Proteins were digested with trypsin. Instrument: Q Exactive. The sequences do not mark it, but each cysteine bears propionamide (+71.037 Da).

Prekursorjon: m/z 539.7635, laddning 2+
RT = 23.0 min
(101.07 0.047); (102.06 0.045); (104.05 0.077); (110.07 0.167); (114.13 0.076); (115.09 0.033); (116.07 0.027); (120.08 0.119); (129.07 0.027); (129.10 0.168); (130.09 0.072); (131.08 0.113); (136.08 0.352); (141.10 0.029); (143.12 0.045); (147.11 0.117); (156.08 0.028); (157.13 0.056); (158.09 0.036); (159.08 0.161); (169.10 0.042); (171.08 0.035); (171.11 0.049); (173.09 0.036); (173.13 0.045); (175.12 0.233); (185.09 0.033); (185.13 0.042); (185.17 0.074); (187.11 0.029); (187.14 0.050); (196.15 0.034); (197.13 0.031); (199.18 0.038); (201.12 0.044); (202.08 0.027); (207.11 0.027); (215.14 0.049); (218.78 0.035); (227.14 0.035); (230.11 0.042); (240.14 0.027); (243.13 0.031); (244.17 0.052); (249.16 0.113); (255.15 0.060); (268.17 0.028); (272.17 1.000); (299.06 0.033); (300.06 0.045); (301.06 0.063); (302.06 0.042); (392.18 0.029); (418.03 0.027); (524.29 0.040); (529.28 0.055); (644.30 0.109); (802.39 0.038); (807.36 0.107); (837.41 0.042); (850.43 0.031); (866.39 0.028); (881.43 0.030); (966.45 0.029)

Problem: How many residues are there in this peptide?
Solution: Length: 10 residues.

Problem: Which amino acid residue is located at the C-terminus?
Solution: Arginine, written R.

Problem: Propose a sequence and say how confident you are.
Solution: SALYDAADPR [99%]

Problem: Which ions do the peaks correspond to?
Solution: {"131.08": "a2", "136.08": "imm(Y)", "157.13": "internal-AL-CO", "158.09": "y1-NH3", "159.08": "b2", "175.12": "y1", "185.13": "internal-AL", "244.17": "a3", "255.15": "y2-NH3", "272.17": "y2", "392.18": "internal-LYD", "529.28": "y5", "644.30": "y6"}

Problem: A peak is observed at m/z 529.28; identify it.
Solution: m/z 529.28, ion y5, the last 5 residues (AADPR), charge 1+.

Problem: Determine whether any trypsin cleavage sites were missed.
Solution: The peptide contains none.